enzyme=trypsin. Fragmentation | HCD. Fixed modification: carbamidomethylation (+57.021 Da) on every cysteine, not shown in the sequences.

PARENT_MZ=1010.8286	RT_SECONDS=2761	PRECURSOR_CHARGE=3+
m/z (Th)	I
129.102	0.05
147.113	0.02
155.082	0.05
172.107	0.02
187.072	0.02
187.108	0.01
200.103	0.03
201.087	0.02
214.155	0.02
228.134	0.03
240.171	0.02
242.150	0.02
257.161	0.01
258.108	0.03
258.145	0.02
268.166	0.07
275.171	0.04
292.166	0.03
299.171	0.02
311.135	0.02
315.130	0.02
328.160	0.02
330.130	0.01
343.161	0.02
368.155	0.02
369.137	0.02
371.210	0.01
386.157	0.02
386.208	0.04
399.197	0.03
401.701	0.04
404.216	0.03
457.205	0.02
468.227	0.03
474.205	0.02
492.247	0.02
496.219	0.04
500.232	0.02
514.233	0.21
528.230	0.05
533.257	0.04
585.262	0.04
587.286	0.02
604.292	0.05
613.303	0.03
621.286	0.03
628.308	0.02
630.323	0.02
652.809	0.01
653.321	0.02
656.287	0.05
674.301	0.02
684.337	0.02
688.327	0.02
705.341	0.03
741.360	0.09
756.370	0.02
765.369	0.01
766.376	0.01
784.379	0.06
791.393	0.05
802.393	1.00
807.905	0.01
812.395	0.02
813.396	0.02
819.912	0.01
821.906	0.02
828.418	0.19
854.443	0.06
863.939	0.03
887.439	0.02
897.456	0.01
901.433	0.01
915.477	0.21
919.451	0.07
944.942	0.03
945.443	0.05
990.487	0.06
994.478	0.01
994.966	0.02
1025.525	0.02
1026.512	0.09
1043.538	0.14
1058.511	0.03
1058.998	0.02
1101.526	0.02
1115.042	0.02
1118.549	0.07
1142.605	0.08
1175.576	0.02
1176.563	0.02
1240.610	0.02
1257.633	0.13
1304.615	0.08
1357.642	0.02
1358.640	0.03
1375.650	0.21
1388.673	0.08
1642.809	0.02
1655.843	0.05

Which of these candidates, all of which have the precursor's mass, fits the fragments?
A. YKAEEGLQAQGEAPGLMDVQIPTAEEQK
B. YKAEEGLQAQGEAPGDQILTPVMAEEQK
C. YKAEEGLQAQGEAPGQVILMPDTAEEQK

Answer: A (YKAEEGLQAQGEAPGLMDVQIPTAEEQK).

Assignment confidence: 99%
Marked peaks: 129.10 (y(1)-H2O), 147.11 (y(1)), 155.08 (internal PG), 172.11 (internal QA-CO), 187.07 (internal EG), 200.10 (internal QA), 201.09 (internal AE), 214.16 (internal LQ-CO), 228.13 (internal VQ), 242.15 (internal LQ), 257.16 (y(2)-H2O), 258.11 (internal EQ), 258.15 (y(2)-NH3), 268.17 (internal PGL), 275.17 (y(2)), 292.17 (b(2)), 299.17 (internal GLQ), 315.13 (internal QGE), 328.16 (internal QAQ), 330.13 (internal AEE), 343.16 (internal DVQ), 386.21 (y(3)-H2O), 401.70 (y(7)++), 404.22 (y(3)), 474.21 (internal MDVQ), 492.25 (b(4)), 514.23 (internal PGLMD), 528.23 (internal PTAEE), 533.26 (y(4)), 604.29 (y(5)), 613.30 (internal PGLMDV), 621.29 (b(5)), 652.81 (b(12)++), 656.29 (internal PTAEEQ), 688.33 (b(13)++), 705.34 (y(6)), 765.37 (b(15)++), 784.38 (y(7)-H2O), 791.39 (b(7)), 802.39 (y(7)), 813.40 (b(16)-NH3++), 819.91 (y(15)-NH3++), 821.91 (b(16)++), 828.42 (y(15)++), 863.94 (y(16)++), 901.43 (b(8)-H2O), 915.48 (y(8)), 919.45 (b(8)), 944.94 (b(18)++), 945.44 (b(18)++ isotope), 990.49 (b(9)), 994.48 (b(19)++), 1025.53 (y(9)-H2O), 1026.51 (y(9)-NH3), 1043.54 (y(9)), 1058.51 (b(20)++), 1101.53 (b(10)-NH3), 1115.04 (b(21)++), 1118.55 (b(10)), 1142.61 (y(10)), 1175.58 (b(11)), 1240.61 (y(11)-NH3), 1257.63 (y(11)), 1304.62 (b(12)), 1357.64 (b(13)-H2O), 1358.64 (b(13)-H2O isotope), 1375.65 (b(13)), 1388.67 (y(12)), 1642.81 (b(16)), 1655.84 (y(15))